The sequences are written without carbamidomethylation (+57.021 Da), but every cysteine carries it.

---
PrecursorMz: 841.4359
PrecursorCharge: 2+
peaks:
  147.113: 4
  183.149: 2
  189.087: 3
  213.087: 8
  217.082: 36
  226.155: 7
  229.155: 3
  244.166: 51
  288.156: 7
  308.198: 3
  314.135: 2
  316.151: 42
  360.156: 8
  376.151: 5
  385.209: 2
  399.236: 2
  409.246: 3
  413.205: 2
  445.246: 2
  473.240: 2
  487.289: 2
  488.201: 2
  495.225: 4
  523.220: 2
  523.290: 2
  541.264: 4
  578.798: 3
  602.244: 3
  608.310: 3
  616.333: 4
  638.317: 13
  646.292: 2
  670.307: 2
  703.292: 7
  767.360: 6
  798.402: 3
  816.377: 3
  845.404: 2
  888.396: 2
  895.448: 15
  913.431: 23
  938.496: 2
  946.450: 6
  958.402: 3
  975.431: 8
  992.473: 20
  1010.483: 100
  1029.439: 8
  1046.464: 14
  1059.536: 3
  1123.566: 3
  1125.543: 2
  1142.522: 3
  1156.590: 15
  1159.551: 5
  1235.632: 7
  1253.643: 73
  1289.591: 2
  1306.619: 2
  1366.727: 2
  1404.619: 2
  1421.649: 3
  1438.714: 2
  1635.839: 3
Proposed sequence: TDVLPPLTNDEKDPK (99%)
Modified residues: none | Theoretical neutral mass: 1680.8570 Da | Intensity explained: 52% | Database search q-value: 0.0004 | Measured neutral mass: 1680.857 Da | Order not shown by the fragments: T1-D2, N9-D10, K12-D13
Labelled peaks: 147.113 = y1, 244.166 = y2, 487.289 = y4, 616.333 = y5, 845.404 = y7, 946.450 = y8, 1059.536 = y9, 1156.590 = y10, 578.798 = y10++, 1253.643 = y11, 1366.727 = y12, 217.082 = b2, 316.151 = b3, 1438.714 = b13, 226.155 = y2-H2O, 1235.632 = y11-H2O, 189.087 = a2, 288.156 = a3, 213.087 = int DP, 308.198 = int LPP, 409.246 = int PPLT, 488.201 = int DEKD, 523.290 = int PPLTN, 541.264 = int PLTND, 638.317 = int PPLTND, 670.307 = int PLTNDE

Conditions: Derived from Caenorhabditis elegans. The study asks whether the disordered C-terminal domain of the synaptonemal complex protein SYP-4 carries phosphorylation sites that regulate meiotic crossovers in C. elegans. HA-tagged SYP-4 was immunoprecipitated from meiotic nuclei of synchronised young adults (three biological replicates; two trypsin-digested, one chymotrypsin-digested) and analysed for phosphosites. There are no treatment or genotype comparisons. The sample: strain: syp-4::ha(ie29); gfp::cosa-1(meIs8); genotype: HA-tagged SYP-4, GFP-tagged COSA-1; material: meiotic nuclei from germline; time: young adult (48 hours after L1); medium: peptone-enriched nematode growth medium with E. coli OP50; treatment: bait: anti-HA antibody (SYP-4::HA); extract: anti-HA immunoprecipitation, in-gel digestion. Cleavage enzyme: chymotrypsin.